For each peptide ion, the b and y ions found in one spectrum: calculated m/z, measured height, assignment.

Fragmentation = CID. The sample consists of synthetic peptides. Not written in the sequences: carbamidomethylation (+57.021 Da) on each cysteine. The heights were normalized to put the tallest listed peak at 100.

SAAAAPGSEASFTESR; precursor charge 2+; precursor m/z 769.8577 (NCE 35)
230.114[2] = b3
262.151[1] = y2
301.151[4] = b4
372.188[17] = b5
391.194[1] = y3
492.241[4] = y4
584.267[30] = y11(2+)
613.294[2] = b8
619.786[12] = y12(2+)
639.310[3] = y5
655.305[3] = y13(2+)
690.823[6] = y14(2+)
726.342[6] = y6
742.337[3] = b9
797.379[6] = y7
813.374[3] = b10
900.406[2] = b11
926.421[4] = y8
1013.453[2] = y9
1047.474[2] = b12
1070.475[3] = y10
1167.528[100] = y11
1238.565[9] = y12
1277.564[1] = b14

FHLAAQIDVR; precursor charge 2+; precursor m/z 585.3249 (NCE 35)
175.119[3] = y1
274.187[48] = y2
285.135[59] = b2
389.214[4] = y3
398.219[41] = b3
443.261[1] = y8(2+)
469.256[13] = b4
498.269[1] = b9(2+)
502.298[6] = y4
511.791[26] = y9(2+)
540.293[12] = b5
630.357[12] = y5
668.352[8] = b6
701.394[27] = y6
772.431[69] = y7
781.436[6] = b7
885.515[100] = y8
896.462[51] = b8
995.531[3] = b9

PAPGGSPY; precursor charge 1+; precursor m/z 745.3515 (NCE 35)
279.134[3] = y2
380.193[2] = b5
467.225[17] = b6
564.278[3] = b7
577.262[100] = y6
648.299[2] = y7

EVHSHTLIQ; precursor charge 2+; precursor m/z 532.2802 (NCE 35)
260.160[40] = y2
366.177[5] = b3
373.245[4] = y3
402.704[15] = b7(2+)
418.225[32] = y7(2+)
453.209[3] = b4
459.246[48] = b8(2+)
467.759[12] = y8(2+)
474.292[8] = y4
590.268[5] = b5
611.351[3] = y5
691.316[7] = b6
698.383[8] = y6
804.400[40] = b7
835.442[8] = y7
917.484[100] = b8

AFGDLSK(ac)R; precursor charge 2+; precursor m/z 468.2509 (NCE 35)
175.119[3] = y1
219.113[24] = b2
276.134[6] = b3
345.224[7] = y2
359.198[5] = y6(2+)
391.161[14] = b4
432.257[49] = y3
432.732[10] = y7(2+)
504.245[16] = b5
545.341[21] = y4
591.277[2] = b6
660.367[10] = y5
717.389[100] = y6
761.383[3] = b7